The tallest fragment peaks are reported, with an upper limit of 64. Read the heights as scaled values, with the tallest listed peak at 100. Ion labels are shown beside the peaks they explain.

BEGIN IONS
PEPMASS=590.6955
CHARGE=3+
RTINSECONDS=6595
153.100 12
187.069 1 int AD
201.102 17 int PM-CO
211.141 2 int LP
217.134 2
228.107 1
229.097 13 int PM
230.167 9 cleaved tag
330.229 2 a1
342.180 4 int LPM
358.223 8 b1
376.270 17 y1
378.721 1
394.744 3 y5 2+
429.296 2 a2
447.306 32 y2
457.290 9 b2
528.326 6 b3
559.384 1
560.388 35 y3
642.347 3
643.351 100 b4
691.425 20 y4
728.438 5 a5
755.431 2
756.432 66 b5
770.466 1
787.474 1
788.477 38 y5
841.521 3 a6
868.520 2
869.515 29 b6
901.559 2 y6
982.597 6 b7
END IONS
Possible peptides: {"[+229.1629]-QVADIILPMLAK[+229.1629]": "very strong"}
Mods: a TMT 6/10/11-plex tag on the N-terminus and a TMT 6/10/11-plex tag on K12
Molecular formula: C76[13C]8H146N16[15N]2O20S
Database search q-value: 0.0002
Taxon: Mus musculus

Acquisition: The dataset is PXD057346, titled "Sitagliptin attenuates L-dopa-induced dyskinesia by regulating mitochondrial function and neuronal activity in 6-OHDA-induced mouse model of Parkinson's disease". The sample comes from Mus musculus. Recorded for this sample: run type: fraction series; material: striatum; mixed conditions: vehicle + L-dopa and sitagliptin + L-dopa; fraction: fraction 07. Protease used: trypsin. Note that the data were acquired on Orbitrap Exploris 240 with HCD fragmentation.